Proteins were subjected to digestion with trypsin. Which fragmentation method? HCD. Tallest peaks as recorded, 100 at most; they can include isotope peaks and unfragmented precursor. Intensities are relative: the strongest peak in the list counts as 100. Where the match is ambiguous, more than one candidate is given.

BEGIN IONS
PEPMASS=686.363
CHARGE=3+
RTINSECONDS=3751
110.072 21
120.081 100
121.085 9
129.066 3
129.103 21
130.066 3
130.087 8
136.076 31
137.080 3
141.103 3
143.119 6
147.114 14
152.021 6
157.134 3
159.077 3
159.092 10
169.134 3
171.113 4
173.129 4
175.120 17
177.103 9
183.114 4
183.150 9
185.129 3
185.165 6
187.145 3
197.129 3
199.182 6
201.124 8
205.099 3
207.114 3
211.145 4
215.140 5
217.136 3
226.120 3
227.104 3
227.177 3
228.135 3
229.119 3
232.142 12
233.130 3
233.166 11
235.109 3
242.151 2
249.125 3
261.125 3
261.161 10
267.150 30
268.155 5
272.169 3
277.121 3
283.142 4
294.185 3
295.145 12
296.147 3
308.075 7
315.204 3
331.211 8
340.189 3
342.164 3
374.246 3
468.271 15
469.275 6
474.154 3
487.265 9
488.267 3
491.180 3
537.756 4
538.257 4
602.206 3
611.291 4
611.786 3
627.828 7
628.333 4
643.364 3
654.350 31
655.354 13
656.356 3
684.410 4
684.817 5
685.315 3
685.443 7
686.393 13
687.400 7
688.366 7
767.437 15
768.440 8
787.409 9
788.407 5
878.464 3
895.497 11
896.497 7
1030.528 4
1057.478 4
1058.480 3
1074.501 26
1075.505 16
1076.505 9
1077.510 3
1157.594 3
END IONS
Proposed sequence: LFLFPANPPSSVGSGVPQSR
Confidence in the match: 90%
Formula: C94H145N25O27
Bond coverage: 7 of 19
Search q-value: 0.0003
Residues whose order the peaks leave open: L1-F2, F4-N7, P9-V12, G13-V16, P17-S19
Ion assignments:
120.081,imm(F)
121.085,imm(F) isotope
175.120,y1
233.166,a2
261.161,b2
283.142,internal PAN
374.246,b3
487.265,y4
488.267,y4 isotope
627.828,y13++
628.333,y13++ isotope
787.409,y8
788.407,y8 isotope
1157.594,y12